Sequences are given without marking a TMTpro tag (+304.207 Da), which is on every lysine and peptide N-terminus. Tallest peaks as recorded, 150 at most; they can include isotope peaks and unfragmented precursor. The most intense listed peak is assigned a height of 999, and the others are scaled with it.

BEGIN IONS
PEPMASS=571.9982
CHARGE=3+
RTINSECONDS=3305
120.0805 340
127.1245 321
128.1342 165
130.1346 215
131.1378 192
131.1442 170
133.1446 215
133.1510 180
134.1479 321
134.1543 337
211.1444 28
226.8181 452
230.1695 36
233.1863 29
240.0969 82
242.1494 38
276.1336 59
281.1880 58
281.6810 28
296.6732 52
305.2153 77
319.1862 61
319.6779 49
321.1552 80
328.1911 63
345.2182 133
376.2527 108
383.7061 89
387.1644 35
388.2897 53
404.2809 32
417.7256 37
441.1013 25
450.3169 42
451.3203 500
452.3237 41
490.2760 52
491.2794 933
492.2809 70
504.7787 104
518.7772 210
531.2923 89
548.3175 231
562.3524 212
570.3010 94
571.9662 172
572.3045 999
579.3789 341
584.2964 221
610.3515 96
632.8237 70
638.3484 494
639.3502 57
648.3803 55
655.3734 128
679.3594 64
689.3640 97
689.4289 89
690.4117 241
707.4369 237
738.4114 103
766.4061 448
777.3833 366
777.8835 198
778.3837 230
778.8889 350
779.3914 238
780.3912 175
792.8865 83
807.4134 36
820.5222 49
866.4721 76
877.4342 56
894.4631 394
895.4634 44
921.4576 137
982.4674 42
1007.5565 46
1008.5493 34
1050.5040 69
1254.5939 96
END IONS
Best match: ADFQQIQQK
Certainty: almost certain
Mods: only the fixed ones | Calculated mass: 1712.9707 Da | Mass error: +1.2 ppm | Cleavages seen: 8 of 8 | Organism: Bdellovibrio bacteriovorus | Neutral mass: 1712.973 Da | Residues the ladder does not order: none
Assigned peaks: 120.0805 = F immonium, 127.1245 = tag reporter, 128.1342 = tag reporter, 130.1346 = tag reporter, 131.1378 = tag reporter, 131.1442 = tag reporter, 133.1446 = tag reporter, 133.1510 = tag reporter, 134.1479 = tag reporter, 134.1543 = tag reporter, 242.1494 = QI internal, 276.1336 = FQ internal, 281.6810 = y2-NH3^2, 305.2153 = tag ion, 376.2527 = b1, 451.3203 = y1, 452.3237 = y1 13C, 491.2794 = b2, 492.2809 = b2 13C, 562.3524 = y2-NH3, 579.3789 = y2, 610.3515 = a3, 638.3484 = b3, 639.3502 = b3 13C, 689.4289 = y3-H2O, 690.4117 = y3-NH3, 707.4369 = y3, 738.4114 = a4, 766.4061 = b4, 820.5222 = y4, 866.4721 = a5, 877.4342 = b5-NH3, 894.4631 = b5, 895.4634 = b5 13C, 1007.5565 = b6
Apparently also in the isolation window: RGFEGGQMPLYR, charge 3, m/z 572.30; its peaks: 548.3175 = y4, 679.3594 = y5, 807.4134 = y6, 921.4576 = y8, 1050.5040 = y9, 1254.5939 = y11

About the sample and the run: The sample was prepared from Bdellovibrio bacteriovorus HD100. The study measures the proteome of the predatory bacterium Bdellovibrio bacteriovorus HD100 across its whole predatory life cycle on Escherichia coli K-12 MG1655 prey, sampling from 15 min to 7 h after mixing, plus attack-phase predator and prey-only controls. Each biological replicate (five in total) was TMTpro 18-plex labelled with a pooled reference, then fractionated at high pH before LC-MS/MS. Conditions of this sample: strain: HD100 and K-12 MG1655; material: cell pellet; genotype: wild type; medium: Ca/HEPES buffer. Proteins were subjected to digestion with trypsin. Spectra from Orbitrap Fusion Lumos.